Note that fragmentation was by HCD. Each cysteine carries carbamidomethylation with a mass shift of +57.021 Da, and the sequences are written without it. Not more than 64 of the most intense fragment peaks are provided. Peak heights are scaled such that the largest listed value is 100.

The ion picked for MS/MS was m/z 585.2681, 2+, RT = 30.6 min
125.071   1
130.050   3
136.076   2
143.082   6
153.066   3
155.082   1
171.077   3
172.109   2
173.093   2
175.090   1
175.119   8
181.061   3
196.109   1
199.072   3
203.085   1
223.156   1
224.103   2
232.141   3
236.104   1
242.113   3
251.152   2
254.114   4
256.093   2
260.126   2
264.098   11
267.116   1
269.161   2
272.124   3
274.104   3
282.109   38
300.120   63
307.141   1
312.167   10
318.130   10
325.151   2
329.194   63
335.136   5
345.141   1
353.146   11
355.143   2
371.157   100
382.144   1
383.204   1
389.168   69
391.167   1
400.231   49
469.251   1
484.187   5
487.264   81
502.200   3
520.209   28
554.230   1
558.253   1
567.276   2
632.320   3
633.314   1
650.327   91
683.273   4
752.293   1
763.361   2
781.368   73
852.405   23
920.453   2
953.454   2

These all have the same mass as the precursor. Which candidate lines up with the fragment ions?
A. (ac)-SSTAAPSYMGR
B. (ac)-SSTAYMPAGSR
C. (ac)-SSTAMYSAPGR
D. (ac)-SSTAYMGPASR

C fits best. For the b and y ions, the match counts are 9 for A, 9 for B, 14 for C and 9 for D.

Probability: 99%
Labelled peaks: {"371.157": "b_4-H2O", "650.327": "y_6", "487.264": "y_5", "781.368": "y_7", "389.168": "b_4", "329.194": "y_3", "300.120": "b_3-H2O", "400.231": "y_4", "520.209": "b_5", "852.405": "y_8", "318.130": "b_3", "312.167": "y_3-NH3", "175.119": "y_1", "683.273": "b_6", "199.072": "b_2-H2O", "242.113": "internal STA-H2O", "632.320": "y_6-H2O", "130.050": "b_1", "502.200": "b_5-H2O", "232.141": "y_2", "173.093": "internal TA", "763.361": "y_7-H2O", "953.454": "y_9", "260.126": "internal STA", "136.076": "Y immonium", "203.085": "internal AM", "752.293": "b_7-H2O", "391.167": "internal STAM", "469.251": "y_5-H2O", "155.082": "internal PG", "175.090": "internal AM-CO", "383.204": "y_4-NH3", "382.144": "internal MYS"}